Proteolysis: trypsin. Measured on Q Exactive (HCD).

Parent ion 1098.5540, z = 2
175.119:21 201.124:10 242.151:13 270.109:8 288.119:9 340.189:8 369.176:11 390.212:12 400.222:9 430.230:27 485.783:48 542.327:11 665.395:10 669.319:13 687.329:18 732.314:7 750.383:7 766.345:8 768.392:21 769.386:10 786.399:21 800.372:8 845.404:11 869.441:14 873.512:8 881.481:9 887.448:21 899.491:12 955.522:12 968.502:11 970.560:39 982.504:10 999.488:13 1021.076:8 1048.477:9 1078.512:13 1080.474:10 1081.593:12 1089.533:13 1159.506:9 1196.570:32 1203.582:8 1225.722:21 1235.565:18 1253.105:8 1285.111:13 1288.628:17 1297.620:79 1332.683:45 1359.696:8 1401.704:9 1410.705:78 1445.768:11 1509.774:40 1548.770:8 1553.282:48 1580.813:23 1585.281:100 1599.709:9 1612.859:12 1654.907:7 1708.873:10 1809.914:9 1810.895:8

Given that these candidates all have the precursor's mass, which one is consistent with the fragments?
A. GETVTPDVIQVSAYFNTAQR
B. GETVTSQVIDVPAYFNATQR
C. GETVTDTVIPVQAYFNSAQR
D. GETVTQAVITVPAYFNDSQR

Selected: D, GETVTQAVITVPAYFNDSQR. Count the b and y ions that match: 4 for A, 4 for B, 4 for C and 14 for D.

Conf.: secure
Peak annotations: 175.119 (y(1) +R), 390.212 (y(3) +SQ), 766.345 (y(6) +FND), 1196.570 (y(10)), 1297.620 (y(11) +T), 1410.705 (y(12) +I), 1509.774 (y(13) +V), 1580.813 (y(14) +A), 1708.873 (y(15) +Q), 1809.914 (y(16) +T), 288.119 (b(3) +GET), 687.329 (b(7)), 786.399 (b(8) +V), 899.491 (b(9) +I), 1080.474 (y(9)-NH3), 270.109 (b(3)-H2O), 369.176 (b(4)-H2O), 669.319 (b(7)-H2O), 768.392 (b(8)-H2O), 881.481 (b(9)-H2O), 1081.593 (b(11)-H2O), 201.124 (internal TV), 400.222 (internal VTQA), 430.230 (internal TVTQ)